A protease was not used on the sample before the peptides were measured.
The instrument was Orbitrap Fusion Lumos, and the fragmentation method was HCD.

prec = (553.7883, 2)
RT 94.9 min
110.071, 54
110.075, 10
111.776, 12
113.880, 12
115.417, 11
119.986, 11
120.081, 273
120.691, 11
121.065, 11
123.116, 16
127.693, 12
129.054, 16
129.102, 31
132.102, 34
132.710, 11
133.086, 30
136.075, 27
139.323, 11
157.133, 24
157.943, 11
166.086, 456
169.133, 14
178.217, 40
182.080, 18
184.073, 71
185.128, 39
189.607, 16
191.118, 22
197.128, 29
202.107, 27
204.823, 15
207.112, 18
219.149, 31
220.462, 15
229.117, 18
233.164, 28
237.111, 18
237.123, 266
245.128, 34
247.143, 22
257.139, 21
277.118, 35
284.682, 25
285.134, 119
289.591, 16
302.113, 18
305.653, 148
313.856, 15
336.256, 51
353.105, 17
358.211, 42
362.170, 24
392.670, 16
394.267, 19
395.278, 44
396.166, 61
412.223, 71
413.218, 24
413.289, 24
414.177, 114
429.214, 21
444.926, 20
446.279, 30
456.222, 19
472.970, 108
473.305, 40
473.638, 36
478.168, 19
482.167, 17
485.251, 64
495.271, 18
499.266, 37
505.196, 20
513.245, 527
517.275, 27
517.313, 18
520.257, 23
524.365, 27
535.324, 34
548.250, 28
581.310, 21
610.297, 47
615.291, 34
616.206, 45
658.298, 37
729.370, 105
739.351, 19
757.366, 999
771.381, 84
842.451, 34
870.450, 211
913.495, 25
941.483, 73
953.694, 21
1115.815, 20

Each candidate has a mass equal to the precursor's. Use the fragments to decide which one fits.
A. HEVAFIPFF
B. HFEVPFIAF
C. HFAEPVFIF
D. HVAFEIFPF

Answer B: HFEVPFIAF. b and y ions matched to peaks: 2 for A, 10 for B, 3 for C and 3 for D.

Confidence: 99%
Identified fragments: 110.071 (imm H), 120.081 (imm F), 157.133 (int. IA-CO), 166.086 (y1), 169.133 (int. VP-CO), 185.128 (int. IA), 197.128 (int. VP), 229.117 (int. EV), 237.123 (y2), 245.128 (int. PF), 257.139 (a2), 277.118 (int. FE), 285.134 (b2), 305.653 (b5²⁺), 358.211 (int. PFI), 396.166 (b3-H2O), 414.177 (b3), 485.251 (a4), 513.245 (b4), 610.297 (b5), 729.370 (a6), 739.351 (b6-H2O), 757.366 (b6), 842.451 (a7), 870.450 (b7), 913.495 (a8), 941.483 (b8)